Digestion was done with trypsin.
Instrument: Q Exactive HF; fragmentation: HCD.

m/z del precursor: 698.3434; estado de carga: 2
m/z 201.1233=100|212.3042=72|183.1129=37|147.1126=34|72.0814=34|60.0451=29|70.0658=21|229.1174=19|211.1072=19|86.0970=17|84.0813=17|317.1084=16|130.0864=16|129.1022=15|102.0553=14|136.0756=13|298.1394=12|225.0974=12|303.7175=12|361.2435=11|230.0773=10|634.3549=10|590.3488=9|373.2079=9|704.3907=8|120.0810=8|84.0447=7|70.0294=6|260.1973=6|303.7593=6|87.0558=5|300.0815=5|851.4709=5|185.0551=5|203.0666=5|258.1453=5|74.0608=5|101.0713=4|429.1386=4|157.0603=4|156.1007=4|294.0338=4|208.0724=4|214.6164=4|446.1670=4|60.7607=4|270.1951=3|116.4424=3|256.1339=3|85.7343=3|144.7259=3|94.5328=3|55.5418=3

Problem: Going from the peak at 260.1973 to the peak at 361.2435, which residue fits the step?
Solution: That is a gap of 101.0462, so it matches threonine (T) (residue mass 101.0477).

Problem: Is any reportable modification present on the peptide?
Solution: No reportable modification.

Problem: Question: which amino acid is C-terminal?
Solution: Lysine, symbol K.

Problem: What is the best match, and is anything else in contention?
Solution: EVSDNFNTQTIK
Conf.: very high, 99%

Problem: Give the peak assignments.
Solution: y1 147.1126; y2 260.1973; y3 361.2435; y5 590.3488; y6 704.3907; b2 229.1174; y1-H2O 129.1022; y1-NH3 130.0864; b2-H2O 211.1072; b3-H2O 298.1394; a1 102.0553; a2 201.1233; int(SD-H2O) 185.0551; int(SD) 203.0666; int(DN) 230.0773; int(SDN) 317.1084; Imm-S 60.0451; Imm-V 72.0814; Imm-T 74.0608; Imm-E-H2O 84.0447; Imm-K-NH3 84.0813; Imm-L/I 86.0970; Imm-N 87.0558; Imm-Q 101.0713; Imm-F 120.0810